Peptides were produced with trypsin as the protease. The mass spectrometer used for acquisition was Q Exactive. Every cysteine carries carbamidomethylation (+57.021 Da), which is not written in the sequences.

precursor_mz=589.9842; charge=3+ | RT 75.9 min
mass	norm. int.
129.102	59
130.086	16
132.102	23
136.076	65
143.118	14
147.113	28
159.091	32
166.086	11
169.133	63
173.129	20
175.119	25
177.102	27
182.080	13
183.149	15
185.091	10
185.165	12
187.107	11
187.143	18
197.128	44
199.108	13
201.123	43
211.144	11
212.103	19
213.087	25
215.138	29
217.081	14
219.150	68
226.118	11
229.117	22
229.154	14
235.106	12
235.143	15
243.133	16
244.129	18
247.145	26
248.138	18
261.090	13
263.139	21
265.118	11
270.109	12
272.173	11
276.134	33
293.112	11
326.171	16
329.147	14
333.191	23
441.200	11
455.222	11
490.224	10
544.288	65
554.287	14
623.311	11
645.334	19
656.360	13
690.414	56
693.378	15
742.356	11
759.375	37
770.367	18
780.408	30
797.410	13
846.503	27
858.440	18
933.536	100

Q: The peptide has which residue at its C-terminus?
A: K (lysine).

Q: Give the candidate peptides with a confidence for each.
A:
1. IPVEDKDLVNTPNWK	very likely, 90%

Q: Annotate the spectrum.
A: 129.102 is y1-H2O; 130.086 is y1-NH3; 147.113 is y1; 159.091 is immonium W; 183.149 is a2; 211.144 is b2; 333.191 is y2; 544.288 is y4; 554.287 is b5; 645.334 is y5; 742.356 is y6-NH3; 759.375 is y6; 797.410 is b7; 858.440 is y7

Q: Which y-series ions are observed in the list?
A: y1, y2, y4, y5, y6 and y7.

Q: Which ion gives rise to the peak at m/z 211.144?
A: The ion b2 accounts for m/z 211.144: the first 2 residues (IP), charge 1+.